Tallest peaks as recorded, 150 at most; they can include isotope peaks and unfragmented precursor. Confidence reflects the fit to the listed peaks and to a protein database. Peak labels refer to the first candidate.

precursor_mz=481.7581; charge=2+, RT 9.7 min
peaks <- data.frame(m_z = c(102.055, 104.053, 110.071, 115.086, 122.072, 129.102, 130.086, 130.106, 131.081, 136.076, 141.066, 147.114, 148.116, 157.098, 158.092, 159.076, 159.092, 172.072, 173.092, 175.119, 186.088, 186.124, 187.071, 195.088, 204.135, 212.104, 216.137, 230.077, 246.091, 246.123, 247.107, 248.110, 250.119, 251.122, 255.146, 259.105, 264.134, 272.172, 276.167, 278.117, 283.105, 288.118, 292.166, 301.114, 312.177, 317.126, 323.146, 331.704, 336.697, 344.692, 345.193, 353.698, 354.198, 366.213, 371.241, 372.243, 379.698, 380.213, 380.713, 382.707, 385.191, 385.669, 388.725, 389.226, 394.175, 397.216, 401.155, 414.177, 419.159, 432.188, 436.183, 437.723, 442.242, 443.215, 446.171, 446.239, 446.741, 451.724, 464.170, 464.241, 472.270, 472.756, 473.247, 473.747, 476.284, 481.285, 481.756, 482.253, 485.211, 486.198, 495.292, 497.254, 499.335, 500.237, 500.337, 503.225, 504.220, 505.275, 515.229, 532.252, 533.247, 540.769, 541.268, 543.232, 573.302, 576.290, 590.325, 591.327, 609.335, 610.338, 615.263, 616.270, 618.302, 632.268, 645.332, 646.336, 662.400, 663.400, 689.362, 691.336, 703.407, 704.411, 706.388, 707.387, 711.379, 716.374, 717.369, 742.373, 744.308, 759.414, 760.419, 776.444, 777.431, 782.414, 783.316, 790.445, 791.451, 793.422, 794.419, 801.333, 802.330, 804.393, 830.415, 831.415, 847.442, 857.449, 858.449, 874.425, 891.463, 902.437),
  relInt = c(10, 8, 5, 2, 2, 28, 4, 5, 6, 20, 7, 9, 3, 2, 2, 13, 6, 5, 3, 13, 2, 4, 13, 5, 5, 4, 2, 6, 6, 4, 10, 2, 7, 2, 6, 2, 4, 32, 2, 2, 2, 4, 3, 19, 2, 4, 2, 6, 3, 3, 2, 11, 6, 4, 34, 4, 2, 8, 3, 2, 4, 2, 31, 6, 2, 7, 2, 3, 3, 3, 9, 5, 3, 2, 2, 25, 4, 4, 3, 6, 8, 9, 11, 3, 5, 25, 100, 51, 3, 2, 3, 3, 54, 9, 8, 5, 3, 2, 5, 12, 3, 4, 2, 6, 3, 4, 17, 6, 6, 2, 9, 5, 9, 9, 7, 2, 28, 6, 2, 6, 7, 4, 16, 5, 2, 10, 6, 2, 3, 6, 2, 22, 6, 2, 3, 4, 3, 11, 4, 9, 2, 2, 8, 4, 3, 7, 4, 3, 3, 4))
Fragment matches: [(175.12, "y1"), (272.17, "y2"), (371.24, "y3"), (499.34, "y4"), (662.40, "y5"), (331.70, "y5++"), (776.44, "y6"), (388.73, "y6++"), (891.46, "y7"), (446.24, "y7++"), (187.07, "b2"), (301.11, "b3"), (691.34, "b6"), (158.09, "y1-NH3"), (255.15, "y2-NH3"), (759.41, "y6-NH3"), (380.21, "y6-NH3++"), (437.72, "y7-NH3++"), (283.11, "b3-H2O"), (446.17, "b4-H2O"), (159.08, "a2"), (472.76, "precursor-H2O++"), (473.25, "precursor-NH3++"), (481.76, "precursor++"), (230.08, "internal-DN"), (292.17, "internal-YK"), (505.28, "internal-NYKV"), (136.08, "Imm-Y"), (372.24, "y3 13C"), (380.71, "y6-NH3++ 13C"), (389.23, "y6++ 13C"), (446.74, "y7++ 13C"), (473.75, "precursor-NH3++ 13C"), (482.25, "precursor++ 13C"), (500.34, "y4 13C"), (663.40, "y5 13C"), (760.42, "y6-NH3 13C")]
Best hit: ADNYKVPR, 99%
Mods: none | Formula: C42H67N13O13 | Precursor mass error: +3.7 ppm | Share of listed intensity explained: 49% | Bond coverage: 7 of 7 | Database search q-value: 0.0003 | From protein: Elongation factor G (fusA, F0REZ0) | Residues: 134-141 | Neutral mass: 961.502 Da

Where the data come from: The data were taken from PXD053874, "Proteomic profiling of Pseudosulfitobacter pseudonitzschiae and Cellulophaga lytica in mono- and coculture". The study's record names Cellulophaga lytica and Pseudosulfitobacter pseudonitzschiae. Experimental condition: material: cells from agar colonies; medium: RMAR agar (1.2% agar). The protease used was trypsin. For these measurements the instrument was Orbitrap Exploris 480 and fragmentation was done by HCD.